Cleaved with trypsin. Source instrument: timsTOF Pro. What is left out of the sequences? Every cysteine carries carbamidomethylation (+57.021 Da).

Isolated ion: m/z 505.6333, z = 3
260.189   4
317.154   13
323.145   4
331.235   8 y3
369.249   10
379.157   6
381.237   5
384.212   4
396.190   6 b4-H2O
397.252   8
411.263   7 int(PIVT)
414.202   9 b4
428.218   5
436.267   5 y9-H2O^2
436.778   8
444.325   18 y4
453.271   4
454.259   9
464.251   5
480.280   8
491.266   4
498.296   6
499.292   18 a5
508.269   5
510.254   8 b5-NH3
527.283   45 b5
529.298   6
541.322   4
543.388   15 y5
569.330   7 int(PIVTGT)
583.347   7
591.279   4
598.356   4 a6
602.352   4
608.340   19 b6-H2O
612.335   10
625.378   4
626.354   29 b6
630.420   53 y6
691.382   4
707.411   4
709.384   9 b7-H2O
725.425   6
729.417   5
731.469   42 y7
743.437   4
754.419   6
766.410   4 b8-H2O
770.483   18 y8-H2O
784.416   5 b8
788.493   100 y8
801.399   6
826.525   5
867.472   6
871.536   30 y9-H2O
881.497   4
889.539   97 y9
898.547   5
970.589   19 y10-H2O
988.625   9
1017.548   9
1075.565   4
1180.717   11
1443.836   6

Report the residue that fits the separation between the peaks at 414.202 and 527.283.
The match is leucine or isoleucine (L/I): gap 113.081, residue mass 113.084.

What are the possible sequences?
TQSPIVTGTSVIALK (almost certain, 99%)

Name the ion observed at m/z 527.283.
At m/z 527.283: b5, corresponding to the first 5 residues (TQSPI), charge 1+.

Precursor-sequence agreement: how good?
The expected m/z is 505.6311, making the error +4.3 ppm.

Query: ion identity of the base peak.
The peak at m/z 788.493 is y8: the last 8 residues (GTSVIALK), charge 1+.